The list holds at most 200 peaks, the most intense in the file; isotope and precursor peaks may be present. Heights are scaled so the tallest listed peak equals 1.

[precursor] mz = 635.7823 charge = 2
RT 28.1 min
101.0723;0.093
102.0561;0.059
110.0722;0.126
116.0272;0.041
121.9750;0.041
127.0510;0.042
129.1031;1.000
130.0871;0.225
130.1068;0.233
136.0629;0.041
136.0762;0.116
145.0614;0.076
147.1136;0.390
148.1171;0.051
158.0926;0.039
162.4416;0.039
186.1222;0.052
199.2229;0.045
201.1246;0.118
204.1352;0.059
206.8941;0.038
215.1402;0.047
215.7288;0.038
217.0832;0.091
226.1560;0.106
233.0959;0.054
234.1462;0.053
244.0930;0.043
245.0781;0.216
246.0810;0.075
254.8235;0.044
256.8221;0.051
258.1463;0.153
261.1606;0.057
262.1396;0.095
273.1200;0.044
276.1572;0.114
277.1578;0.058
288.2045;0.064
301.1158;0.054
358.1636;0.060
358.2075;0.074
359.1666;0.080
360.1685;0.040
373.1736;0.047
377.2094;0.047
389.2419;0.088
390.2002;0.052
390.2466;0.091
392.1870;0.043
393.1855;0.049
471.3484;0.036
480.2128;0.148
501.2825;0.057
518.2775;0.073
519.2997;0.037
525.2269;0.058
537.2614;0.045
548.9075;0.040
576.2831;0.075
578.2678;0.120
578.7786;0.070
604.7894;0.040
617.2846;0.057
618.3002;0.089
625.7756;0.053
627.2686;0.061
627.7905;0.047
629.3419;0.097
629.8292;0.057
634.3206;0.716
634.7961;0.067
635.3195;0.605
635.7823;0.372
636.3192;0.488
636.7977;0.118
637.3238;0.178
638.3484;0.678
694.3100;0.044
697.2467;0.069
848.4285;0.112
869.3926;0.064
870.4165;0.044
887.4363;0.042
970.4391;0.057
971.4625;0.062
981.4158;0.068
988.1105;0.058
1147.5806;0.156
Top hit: DGQTGTDLAQDK and a sodium ion in place of a proton (+21.982 Da), position not fixed by the fragments (90%)
Matched peaks: 101.0723 -> immonium Q | 129.1031 -> y1-H2O | 130.0871 -> y1-NH3 | 130.1068 -> y1-H2O isotope | 145.0614 -> a2 | 147.1136 -> y1 | 148.1171 -> y1 isotope | 262.1396 -> y2 | 273.1200 -> a3 | 301.1158 -> b3 | 373.1736 -> y3-NH3 | 390.2002 -> y3 | 578.2678 -> y11 2+ | 627.2686 -> parent-NH3 2+ | 635.7823 -> parent 2+ | 694.3100 -> y6-NH3 | 697.2467 -> b7 | 869.3926 -> y8 | 970.4391 -> y9

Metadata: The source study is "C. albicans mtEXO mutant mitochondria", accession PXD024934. The origin of the sample is Candida albicans. Sample conditions: material: isolated mitochondria; extract: FASP trypsin digest. The proteins were cleaved with trypsin. Fragmentation by HCD; spectra measured on LTQ Orbitrap Elite.